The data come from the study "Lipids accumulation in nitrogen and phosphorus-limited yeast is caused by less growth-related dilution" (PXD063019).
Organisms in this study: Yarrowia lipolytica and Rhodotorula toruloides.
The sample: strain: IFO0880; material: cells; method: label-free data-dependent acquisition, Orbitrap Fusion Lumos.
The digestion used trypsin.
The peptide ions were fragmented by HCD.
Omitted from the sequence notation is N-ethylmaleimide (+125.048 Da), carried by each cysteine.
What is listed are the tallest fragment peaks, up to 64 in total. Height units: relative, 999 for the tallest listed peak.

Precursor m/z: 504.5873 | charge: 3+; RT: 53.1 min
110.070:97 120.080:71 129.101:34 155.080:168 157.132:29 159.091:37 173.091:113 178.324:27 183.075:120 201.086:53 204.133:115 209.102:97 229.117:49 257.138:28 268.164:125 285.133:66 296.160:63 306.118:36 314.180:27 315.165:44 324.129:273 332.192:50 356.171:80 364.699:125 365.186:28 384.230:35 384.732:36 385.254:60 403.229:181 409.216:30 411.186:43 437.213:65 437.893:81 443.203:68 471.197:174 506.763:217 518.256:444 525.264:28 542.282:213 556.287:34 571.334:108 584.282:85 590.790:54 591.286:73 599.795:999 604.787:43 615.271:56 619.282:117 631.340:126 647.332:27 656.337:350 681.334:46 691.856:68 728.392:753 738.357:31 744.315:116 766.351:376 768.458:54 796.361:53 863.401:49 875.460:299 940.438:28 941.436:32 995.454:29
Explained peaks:
- 204.133: y2 +GK
- 332.192: y3 +Q
- 403.229: y4 +A
- 518.256: y5 +D
- 631.340: y6 +L
- 728.392: y7 +P
- 364.699: y7^2+
- 875.460: y8 +F
- 506.763: y9^2+ +H
- 542.282: y10^2+ +A
- 599.795: y11^2+ +D
- 656.337: y12^2+ +I
- 437.893: y12^3+
- 691.856: y13^2+ +A
- 201.086: b2 +EA
- 590.790: b11^2+
- 129.101: y1-H2O
- 314.180: y3-H2O
- 315.165: y3-NH3
- 591.286: y11-NH3^2+
- 647.332: y12-H2O^2+
- 183.075: b2-H2O
- 296.160: b3-H2O
- 411.186: b4-H2O
- 619.282: b6-H2O
- 766.351: b7-H2O
- 863.401: b8-H2O
- 173.091: a2
- 209.102: int AH
- 229.117: int ID
- 257.138: int HF-CO
- 285.133: int HF
- 324.129: int DAH
- 356.171: int AHF
- 437.213: int IDAH
- 471.197: int DAHF
- 525.264: int PLDAQ
- 110.070: imm. H
- 120.080: imm. F
Best match: EAIDAHFPLDAQGK
Confidence in the match: firm
Modified residues: none | Share of listed intensity explained: 82% | Bond coverage: 12 of 13 | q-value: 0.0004 | Neutral mass: 1510.740 Da
Further peaks fit a co-eluting peptide: RAEEEEPVWPLR (3+), giving y3 385.254, y4 571.334, b5 615.271, b6 744.315, b8 940.438